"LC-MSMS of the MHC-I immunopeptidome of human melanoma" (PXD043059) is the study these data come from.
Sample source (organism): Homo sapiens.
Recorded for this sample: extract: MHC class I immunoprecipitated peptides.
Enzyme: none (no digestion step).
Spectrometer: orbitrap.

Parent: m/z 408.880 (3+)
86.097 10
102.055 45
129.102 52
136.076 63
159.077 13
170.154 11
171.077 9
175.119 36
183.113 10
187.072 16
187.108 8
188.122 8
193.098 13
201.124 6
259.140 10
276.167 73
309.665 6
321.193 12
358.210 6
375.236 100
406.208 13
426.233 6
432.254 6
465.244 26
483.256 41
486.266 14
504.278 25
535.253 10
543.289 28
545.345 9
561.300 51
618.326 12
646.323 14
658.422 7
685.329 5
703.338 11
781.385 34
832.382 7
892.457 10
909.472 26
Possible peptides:
1) ESVKGYGEVTR | high
Modifications: none | Chemical formula: C52H85N15O19 | Intensity explained: 78% | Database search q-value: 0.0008 | Measured neutral mass: 1223.618 Da
Peak assignments:
102.055	a1+
136.076	imm Y
159.077	int. GE-CO
175.119	y1+
183.113	int. VT-H2O
187.072	int. GE
187.108	int. SV
188.122	y3++
201.124	int. VT
259.140	y2-NH3+
276.167	y2+
358.210	y3-NH3+
375.236	y3+
406.208	int. KGYG
426.233	b4-H2O+
483.256	b5-H2O+
486.266	y4-H2O+
504.278	y4+
543.289	y5-H2O+
561.300	y5+
646.323	b6-H2O+
703.338	b7-H2O+
781.385	y7+
832.382	b8-H2O+
892.457	y8-NH3+
909.472	y8+